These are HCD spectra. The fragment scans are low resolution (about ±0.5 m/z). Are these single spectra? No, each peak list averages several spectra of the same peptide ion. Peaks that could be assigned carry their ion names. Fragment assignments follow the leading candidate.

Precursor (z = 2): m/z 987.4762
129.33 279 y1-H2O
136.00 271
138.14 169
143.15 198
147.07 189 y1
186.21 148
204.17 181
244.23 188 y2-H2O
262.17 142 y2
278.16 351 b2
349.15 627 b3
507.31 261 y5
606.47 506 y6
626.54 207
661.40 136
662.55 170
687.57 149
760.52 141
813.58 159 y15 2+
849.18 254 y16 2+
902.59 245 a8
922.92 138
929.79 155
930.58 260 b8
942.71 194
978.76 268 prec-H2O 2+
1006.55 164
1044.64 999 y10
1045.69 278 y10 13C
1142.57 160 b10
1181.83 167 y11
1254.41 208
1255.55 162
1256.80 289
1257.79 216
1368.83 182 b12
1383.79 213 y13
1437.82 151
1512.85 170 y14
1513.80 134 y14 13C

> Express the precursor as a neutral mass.
In daltons, 1972.938, from (m/z − 1.00728) × 2.

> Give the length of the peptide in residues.
18 residues long.

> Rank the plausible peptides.
YNAIEDSHPDLIVGSTDK
Match probability: 99%